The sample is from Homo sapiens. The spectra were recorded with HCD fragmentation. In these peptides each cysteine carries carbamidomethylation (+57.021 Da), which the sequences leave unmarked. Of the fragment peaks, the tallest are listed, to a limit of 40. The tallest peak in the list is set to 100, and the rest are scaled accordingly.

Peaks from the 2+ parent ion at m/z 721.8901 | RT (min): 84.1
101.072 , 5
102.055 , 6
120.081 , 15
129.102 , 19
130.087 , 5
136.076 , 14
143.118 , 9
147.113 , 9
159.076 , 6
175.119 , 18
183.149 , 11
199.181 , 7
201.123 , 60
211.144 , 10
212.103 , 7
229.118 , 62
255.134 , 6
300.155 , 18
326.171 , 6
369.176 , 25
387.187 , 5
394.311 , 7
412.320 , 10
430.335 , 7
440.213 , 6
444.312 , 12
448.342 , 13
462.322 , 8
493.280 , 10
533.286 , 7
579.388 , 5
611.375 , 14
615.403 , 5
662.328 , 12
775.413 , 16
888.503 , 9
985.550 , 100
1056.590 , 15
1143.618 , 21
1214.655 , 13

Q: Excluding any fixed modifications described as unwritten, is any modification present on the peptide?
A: Yes. Modification list: deamidation on N1.

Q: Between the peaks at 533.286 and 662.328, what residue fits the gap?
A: The spacing comes out at 129.042. That corresponds to glutamate (E), residue mass 129.043.

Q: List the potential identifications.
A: N(deam)LASAPLLEQVMR
Conf.: 0.99
Not ruled out: none

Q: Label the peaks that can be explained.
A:
mz,ion
175.12,y1
533.29,y4
662.33,y5
775.41,y6
888.50,y7
985.55,y8
493.28,y8^2+
1056.59,y9
1143.62,y10
1214.66,y11
229.12,b2
300.16,b3
387.19,b4
369.18,b4-18
440.21,b5-18
201.12,a2
159.08,internal-AS
183.15,internal-PL-28
211.14,internal-PL
101.07,imm Q
102.06,imm E